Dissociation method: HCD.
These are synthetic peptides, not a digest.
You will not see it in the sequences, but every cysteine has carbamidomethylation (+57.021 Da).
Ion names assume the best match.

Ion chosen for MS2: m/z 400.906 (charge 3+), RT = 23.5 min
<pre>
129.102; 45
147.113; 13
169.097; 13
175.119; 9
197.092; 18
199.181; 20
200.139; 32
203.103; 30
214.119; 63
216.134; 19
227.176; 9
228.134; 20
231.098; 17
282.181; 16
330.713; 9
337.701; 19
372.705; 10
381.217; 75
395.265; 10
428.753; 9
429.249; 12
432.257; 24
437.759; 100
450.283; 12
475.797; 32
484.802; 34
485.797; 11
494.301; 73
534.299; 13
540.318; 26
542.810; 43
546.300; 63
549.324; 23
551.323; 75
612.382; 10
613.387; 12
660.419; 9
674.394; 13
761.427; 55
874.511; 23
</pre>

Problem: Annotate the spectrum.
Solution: y1 175.119, y4 432.257, y5 546.300, y6 674.394, y6++ 337.701, y7 761.427, y7++ 381.217, y8 874.511, y8++ 437.759, y9++ 494.301, y10++ 551.323, b2 214.119, y7-NH3++ 372.705, y8-H2O++ 428.753, y8-NH3++ 429.249, y10-NH3++ 542.810, b2-NH3 197.092, internal IL-CO 199.181, internal NI-CO 200.139, internal SK 216.134, internal IL 227.176, internal NI 228.134

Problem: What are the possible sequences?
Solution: VNILSKNGTVR
Confidence: 99%
Other contenders: none in contention